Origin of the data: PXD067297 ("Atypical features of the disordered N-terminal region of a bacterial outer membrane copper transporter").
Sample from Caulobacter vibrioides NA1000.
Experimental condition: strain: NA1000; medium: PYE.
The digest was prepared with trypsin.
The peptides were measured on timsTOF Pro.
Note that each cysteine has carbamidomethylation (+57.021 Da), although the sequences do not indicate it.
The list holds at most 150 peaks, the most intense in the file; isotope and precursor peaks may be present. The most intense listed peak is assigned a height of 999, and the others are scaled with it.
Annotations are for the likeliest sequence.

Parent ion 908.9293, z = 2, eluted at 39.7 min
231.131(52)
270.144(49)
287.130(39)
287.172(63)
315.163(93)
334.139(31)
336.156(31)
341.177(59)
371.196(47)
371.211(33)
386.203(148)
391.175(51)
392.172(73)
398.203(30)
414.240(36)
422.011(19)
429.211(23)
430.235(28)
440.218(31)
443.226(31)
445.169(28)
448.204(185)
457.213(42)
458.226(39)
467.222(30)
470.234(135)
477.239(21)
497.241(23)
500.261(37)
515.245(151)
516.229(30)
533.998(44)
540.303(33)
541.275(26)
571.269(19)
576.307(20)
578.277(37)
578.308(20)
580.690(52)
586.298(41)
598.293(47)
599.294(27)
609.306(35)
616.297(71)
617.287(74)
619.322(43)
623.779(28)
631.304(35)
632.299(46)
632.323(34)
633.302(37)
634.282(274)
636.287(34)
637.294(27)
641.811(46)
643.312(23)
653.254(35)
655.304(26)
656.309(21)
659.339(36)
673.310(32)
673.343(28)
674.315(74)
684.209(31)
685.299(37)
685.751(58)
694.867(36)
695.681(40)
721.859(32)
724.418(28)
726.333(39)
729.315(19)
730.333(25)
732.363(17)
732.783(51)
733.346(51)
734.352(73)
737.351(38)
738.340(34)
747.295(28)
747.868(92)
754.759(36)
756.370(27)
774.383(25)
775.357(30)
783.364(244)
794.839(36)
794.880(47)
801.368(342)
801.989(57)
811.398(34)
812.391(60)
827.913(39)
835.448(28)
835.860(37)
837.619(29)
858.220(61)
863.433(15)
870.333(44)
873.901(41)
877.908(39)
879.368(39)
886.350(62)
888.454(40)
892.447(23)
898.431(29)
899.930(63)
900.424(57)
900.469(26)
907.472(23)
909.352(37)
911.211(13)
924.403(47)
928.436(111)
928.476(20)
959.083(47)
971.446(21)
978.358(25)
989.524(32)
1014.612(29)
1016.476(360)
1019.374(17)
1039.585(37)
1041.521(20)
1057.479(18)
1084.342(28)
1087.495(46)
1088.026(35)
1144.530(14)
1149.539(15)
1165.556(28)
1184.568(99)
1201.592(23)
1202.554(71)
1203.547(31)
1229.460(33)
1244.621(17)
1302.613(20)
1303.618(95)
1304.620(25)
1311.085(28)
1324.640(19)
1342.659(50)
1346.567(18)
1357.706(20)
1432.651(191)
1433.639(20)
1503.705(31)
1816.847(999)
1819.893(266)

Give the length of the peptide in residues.
Its length is 18 residues.

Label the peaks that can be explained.
- 391.175: y3
- 448.204: y4
- 634.282: y5
- 733.346: y6
- 1016.476: y8
- 1087.495: y9
- 1144.530: y10
- 1302.613: y12
- 315.163: b4
- 386.203: b5
- 515.245: b6
- 616.297: b7
- 673.310: b8
- 730.333: b9
- 801.368: b10
- 898.431: b11
- 497.241: b6-H2O
- 598.293: b7-H2O
- 655.304: b8-H2O
- 783.364: b10-H2O
- 1165.556: b13-H2O
- 287.172: a4
- 899.930: p-H2O++
- 1816.847: p
- 599.294: b7-H2O iso1
- 656.309: b8-H2O iso1
- 900.424: p-H2O++ iso1

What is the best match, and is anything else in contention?
ASGVAETGGAPWVWGDEK (prob. 99%)

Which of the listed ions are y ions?
y3, y4, y5, y6, y8, y9, y10 and y12.

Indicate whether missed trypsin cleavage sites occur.
No, none.